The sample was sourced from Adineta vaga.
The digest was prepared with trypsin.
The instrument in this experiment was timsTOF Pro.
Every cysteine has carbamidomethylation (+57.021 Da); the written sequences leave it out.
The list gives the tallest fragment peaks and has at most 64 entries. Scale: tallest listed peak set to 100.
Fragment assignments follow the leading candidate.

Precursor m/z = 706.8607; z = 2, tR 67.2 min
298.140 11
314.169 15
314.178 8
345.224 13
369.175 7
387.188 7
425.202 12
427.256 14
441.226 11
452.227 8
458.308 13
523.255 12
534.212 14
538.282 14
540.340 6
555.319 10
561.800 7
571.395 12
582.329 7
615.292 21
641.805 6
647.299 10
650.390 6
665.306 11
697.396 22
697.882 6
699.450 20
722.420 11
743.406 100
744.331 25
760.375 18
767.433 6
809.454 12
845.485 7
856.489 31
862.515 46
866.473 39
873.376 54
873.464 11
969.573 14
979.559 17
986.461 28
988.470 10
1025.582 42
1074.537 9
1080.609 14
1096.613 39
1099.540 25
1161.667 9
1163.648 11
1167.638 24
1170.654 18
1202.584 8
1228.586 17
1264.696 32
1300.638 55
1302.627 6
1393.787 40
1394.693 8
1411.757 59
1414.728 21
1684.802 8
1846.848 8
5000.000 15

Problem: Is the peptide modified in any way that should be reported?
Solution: None to report.

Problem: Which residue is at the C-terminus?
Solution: Arginine (R).

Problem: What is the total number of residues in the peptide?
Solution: Length: 11 residues.

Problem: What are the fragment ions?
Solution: y3 +YNR at 452.227; y4 +Y at 615.292; y5 +E at 744.331; y6 +E at 873.376; y7 +L at 986.461; y8 +L at 1099.540; y9 +E at 1228.586; b3 +ALE at 314.169; b4 +L at 427.256; b5 +L at 540.340

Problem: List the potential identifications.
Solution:
#1 ALELLEEYYNR, firm, 99%

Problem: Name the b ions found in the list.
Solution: b3, b4 and b5.

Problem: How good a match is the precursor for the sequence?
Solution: The m/z calculates to 706.8564, so the error is +6.0 ppm.

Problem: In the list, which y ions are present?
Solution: y3, y4, y5, y6, y7, y8 and y9.

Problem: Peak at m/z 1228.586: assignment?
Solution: m/z 1228.586, ion y9, the last 9 residues (ELLEEYYNR), charge 1+.